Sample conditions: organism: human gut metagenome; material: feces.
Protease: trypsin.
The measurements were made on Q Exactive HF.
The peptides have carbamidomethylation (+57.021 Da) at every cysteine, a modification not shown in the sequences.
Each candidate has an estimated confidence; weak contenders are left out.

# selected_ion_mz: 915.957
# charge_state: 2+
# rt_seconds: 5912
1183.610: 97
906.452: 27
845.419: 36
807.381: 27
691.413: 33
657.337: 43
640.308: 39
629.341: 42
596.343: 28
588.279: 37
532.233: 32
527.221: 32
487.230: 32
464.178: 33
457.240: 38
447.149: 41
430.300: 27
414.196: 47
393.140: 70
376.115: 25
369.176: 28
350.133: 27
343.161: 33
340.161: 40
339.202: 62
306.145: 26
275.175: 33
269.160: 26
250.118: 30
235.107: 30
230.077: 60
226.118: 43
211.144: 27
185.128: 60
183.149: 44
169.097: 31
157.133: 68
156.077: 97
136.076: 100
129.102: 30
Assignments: 136.076 immonium Y | 156.077 y1 | 157.133 a2 | 185.128 b2 | 269.160 y2 | 339.202 internal PIQ | 343.161 internal LND | 350.133 internal DYA | 393.140 internal NDY | 414.196 b4 | 457.240 y4 | 464.178 internal NDYA | 588.279 y5 | 596.343 internal PIQSGI | 845.419 y8 | 1183.610 y11
Peptide candidates:
1) ALNDYAPIQSGIMSTIH (prob. 99%)
Modified residues: none
Calculated mass: 1829.8982 Da
Bond coverage: 8 of 16
Specificity: one end was not made by the enzyme